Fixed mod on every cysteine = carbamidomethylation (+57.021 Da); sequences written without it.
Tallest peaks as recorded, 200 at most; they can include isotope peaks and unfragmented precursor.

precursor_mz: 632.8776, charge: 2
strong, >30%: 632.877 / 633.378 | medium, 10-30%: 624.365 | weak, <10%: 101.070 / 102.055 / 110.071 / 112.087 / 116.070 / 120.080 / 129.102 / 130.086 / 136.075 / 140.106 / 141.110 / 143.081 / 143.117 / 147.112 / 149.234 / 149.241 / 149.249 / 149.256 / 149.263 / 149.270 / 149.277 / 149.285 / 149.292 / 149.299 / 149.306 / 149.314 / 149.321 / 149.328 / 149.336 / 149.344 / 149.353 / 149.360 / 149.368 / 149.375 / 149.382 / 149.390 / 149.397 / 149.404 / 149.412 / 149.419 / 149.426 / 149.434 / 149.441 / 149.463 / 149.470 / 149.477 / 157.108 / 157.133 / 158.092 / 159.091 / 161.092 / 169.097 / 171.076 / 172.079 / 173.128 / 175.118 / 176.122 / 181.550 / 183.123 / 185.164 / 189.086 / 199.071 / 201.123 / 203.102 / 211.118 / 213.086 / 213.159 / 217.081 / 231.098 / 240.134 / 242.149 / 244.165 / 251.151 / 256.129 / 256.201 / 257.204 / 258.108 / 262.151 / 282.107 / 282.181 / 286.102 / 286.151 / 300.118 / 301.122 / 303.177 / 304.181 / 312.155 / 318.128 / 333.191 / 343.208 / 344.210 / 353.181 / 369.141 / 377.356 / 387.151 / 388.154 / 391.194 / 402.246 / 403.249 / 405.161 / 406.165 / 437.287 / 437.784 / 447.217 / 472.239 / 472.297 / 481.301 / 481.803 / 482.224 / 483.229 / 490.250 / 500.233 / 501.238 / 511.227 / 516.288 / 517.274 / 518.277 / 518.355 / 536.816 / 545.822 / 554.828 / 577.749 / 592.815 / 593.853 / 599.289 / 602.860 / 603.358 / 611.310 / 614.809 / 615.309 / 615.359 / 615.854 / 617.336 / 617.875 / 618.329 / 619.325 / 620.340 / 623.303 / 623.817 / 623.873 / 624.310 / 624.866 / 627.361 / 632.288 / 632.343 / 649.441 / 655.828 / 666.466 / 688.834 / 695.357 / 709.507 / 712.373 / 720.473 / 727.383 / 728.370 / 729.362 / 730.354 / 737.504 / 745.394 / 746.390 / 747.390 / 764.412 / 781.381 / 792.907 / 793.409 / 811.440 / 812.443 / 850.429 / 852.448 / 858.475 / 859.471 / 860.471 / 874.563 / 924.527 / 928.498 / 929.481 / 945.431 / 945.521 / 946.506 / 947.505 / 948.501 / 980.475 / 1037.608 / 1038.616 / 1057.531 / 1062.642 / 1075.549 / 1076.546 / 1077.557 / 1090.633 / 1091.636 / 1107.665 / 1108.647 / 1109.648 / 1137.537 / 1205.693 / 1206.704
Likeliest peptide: RALIVLAHSER
Est. probability: 99%
Close rivals: none close
Mods: none | Calculated monoisotopic mass: 1263.7412 Da | Precursor mass error: -0.4 ppm | Cleavages seen: 10 of 10 | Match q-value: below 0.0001 | Protein match: NAD(P)H dehydrogenase [quinone] 1 (NQO1, P15559) | Neutral mass: 1263.741 Da | Residues whose order the peaks leave open: none
What each peak is:
| m/z | ion |
|---|---|
| 102.055 | imm. E |
| 110.071 | imm. H |
| 112.087 | imm. R-NH3 |
| 157.108 | y1-H2O |
| 158.092 | y1-NH3 |
| 175.118 | y1 |
| 176.122 | y1 iso1 |
| 211.118 | b2-NH3 |
| 286.151 | y2-H2O |
| 391.194 | y3 |
| 437.287 | b4-NH3 |
| 437.784 | b8 2+ |
| 472.297 | b9-H2O 2+ |
| 481.301 | b9 2+ |
| 481.803 | b9 2+ iso1 |
| 511.227 | y4-NH3 |
| 536.816 | b10-H2O 2+ |
| 545.822 | b10 2+ |
| 554.828 | y10 2+ |
| 599.289 | y5 |
| 623.873 | precursor-H2O 2+ |
| 624.365 | precursor-NH3 2+ |
| 624.866 | precursor-NH3 2+ iso1 |
| 632.877 | precursor 2+ |
| 633.378 | precursor 2+ iso1 |
| 649.441 | b6-NH3 |
| 666.466 | b6 |
| 709.507 | a7 |
| 712.373 | y6 |
| 720.473 | b7-NH3 |
| 737.504 | b7 |
| 811.440 | y7 |
| 812.443 | y7 iso1 |
| 874.563 | b8 |
| 924.527 | y8 |
| 1037.608 | y9 |
| 1038.616 | y9 iso1 |
| 1062.642 | a10 |
| 1090.633 | b10 |
| 1091.636 | b10 iso1 |
| 1108.647 | y10 |
| 1109.648 | y10 iso1 |

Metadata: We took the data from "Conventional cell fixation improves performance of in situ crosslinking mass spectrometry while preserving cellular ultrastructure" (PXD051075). Organisms in this study: Escherichia coli and Homo sapiens. For digestion, trypsin was used. Acquired on Orbitrap Eclipse with HCD.